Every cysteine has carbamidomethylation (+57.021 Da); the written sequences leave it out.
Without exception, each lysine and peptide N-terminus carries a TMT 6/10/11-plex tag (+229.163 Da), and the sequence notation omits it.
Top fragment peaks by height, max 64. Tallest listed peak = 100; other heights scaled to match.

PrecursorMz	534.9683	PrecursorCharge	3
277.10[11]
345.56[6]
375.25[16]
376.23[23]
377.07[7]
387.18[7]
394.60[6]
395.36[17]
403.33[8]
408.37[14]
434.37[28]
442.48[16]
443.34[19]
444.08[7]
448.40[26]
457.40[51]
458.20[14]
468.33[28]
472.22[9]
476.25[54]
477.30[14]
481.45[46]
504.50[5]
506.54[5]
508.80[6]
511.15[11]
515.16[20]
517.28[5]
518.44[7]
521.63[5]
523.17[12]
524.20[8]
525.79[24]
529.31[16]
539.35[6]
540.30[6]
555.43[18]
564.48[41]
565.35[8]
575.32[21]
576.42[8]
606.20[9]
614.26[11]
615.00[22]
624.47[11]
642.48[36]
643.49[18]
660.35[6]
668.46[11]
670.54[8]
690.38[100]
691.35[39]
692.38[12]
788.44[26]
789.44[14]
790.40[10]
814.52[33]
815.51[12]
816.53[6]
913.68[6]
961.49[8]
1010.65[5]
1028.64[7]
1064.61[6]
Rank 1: VLSIN(deam)GVDVTEAR
Reliability: 90%
Modifications: deamidation on N5
Formula: C66[13C]4H120N17[15N]O24
Error: +0.2 ppm
Matched intensity: 62%
Bond coverage: 7 of 12
From protein: Protein scribble homolog (SCRIB, Q14160)
Position in protein: 915-927
Organism: Homo sapiens
Residues the ladder does not order: V1-L2, S3-I4, N5-G6, E11-R13
Fragment ions: y3 375.25; y4 476.25; y5 575.32; y6 690.38; y7(2+) 395.36; y9 961.49; y9(2+) 481.45; b2 442.48; b4 642.48; b6 814.52; b7 913.68; b7(2+) 457.40; b8 1028.64; b8(2+) 515.16; b9(2+) 564.48; b10(2+) 615.00; y9-18(2+) 472.22; b4-18 624.47; b7-18(2+) 448.40; b8-18 1010.65; b9-18(2+) 555.43; b11-18(2+) 670.54; y4 isotope 477.30; y5 isotope 576.42; b4 isotope 643.49; y6 isotope 691.35; b6 isotope 815.51

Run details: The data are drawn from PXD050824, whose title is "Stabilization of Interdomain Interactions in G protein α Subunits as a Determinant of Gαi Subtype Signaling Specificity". Taxonomy: Homo sapiens. Digestion protease: trypsin. MS instrument: Orbitrap Fusion | fragmentation: CID. The fragment scans are low resolution (about ±0.5 m/z).